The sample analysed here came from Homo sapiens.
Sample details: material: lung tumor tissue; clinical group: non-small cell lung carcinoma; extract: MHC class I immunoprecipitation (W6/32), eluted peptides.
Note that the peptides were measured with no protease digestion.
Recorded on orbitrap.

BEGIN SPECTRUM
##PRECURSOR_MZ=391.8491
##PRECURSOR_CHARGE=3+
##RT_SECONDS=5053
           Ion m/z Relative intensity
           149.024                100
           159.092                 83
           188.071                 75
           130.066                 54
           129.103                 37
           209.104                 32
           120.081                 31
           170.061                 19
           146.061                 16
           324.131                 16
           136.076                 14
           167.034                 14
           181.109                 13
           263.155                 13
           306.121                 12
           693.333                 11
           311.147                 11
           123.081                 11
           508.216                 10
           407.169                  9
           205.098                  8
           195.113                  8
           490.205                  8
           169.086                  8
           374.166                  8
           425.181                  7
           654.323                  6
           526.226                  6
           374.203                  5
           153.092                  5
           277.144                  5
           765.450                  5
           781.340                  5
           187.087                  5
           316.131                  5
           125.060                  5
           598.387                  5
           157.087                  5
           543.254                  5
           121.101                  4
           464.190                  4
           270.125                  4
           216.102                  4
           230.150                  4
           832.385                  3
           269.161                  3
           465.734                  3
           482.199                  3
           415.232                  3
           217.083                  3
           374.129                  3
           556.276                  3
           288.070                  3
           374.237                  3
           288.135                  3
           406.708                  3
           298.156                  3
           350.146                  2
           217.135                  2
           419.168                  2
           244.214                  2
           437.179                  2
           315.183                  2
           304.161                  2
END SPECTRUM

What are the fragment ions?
[(205.098, "y(1)"), (209.104, "b(2)"), (324.131, "b(3)"), (425.181, "b(4)"), (526.226, "b(5)"), (654.323, "b(6)"), (187.087, "y(1)-H2O"), (316.131, "y(2)-H2O"), (306.121, "b(3)-H2O"), (407.169, "b(4)-H2O"), (508.216, "b(5)-H2O"), (181.109, "a(2)"), (159.092, "W immonium")]

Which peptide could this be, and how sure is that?
HADTTKWEW
Confidence: very strong, 99%

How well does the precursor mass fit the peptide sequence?
The theoretical m/z is 391.8490, which gives an error of +0.3 ppm.

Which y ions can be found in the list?
y1.

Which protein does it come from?
Splicing factor 3B subunit 5 (SF3B5, Q9BWJ5), residues 23 to 31.

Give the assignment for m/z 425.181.
For m/z 425.181, the assignment is b(4): the first 4 residues (HADT), charge 1+.